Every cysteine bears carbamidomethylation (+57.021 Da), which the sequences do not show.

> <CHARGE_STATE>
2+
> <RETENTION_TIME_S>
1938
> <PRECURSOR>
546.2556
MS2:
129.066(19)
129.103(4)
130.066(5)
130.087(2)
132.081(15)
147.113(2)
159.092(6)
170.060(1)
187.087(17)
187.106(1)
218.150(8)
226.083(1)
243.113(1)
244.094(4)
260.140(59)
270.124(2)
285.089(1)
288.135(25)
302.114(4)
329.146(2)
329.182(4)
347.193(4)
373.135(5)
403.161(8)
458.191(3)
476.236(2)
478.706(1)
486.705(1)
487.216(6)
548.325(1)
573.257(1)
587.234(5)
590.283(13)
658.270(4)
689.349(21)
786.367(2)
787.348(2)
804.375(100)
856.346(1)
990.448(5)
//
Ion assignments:
804.375: y7
260.140: a2
288.135: b2
689.349: y6
590.283: y5
403.161: b3
218.150: y2
487.216: y8-NH3²⁺
159.092: imm W
990.448: y8
373.135: internal-NEE
129.103: y1-H2O
329.182: y3-H2O
302.114: internal-WD
244.094: internal-NE
347.193: y3
458.191: internal-DVNE
787.348: y7-NH3
147.113: y1
476.236: y4
270.124: b2-H2O
329.146: internal-DVN
130.087: y1-NH3
786.367: y7-H2O
573.257: y5-NH3
856.346: b7-H2O
226.083: internal-NE-H2O
Assignment: TWDVNEEAK (prob. 99%)
Modifications: none | Calculated monoisotopic mass: 1090.4931 Da | Precursor error: +3.2 ppm | Intensity explained: 80% | Cleavages seen: 8 of 8 | Residues whose order the peaks leave open: none

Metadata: Source species: Homo sapiens. Precursor fragmentation: HCD.